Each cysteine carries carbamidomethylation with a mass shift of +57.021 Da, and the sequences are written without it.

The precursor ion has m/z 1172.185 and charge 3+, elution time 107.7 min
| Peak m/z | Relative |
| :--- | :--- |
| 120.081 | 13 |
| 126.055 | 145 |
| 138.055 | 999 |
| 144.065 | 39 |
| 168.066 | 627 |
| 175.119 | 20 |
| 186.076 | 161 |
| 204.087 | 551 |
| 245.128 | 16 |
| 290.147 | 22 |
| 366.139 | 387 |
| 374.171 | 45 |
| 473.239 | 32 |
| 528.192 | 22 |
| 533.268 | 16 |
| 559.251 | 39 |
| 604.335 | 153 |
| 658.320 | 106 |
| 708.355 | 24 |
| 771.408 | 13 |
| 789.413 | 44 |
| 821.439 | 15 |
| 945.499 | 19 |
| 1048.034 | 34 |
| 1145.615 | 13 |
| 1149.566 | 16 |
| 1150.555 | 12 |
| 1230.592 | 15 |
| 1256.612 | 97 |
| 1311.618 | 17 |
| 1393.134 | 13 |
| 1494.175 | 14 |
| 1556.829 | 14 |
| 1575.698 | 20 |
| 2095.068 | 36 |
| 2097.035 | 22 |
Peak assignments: 138.055 ox HexNAc fragment | 144.065 ox HexNAc fragment | 168.066 ox HexNAc-2H2O | 175.119 y1 | 186.076 ox HexNAc-H2O | 204.087 ox HexNAc | 290.147 y2 | 366.139 ox HexHexNAc | 528.192 ox Hex2HexNAc | 533.268 y4 | 945.499 y8 | 1048.034 Y1(2+) | 1145.615 y10 | 1149.566 Y2(2+) | 1230.592 Y3(2+) | 1311.618 Y4(2+) | 2095.068 Y1
Putative IDs:
  NELYN[Glycan:HexNAc4Hex5]ITVLAIDKDDR (90%)
Mods: an N-glycan of composition HexNAc4Hex5 on N5; Elemental formula: C144H236N26O74; Bonds covered: 5 of 15; Residues the ladder does not order: N1-I6, T7-V8, L9-D12, K13-D14

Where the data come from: Species sampled: Homo sapiens. Digestion protease: trypsin. Data were collected with HCD fragmentation on Q Exactive.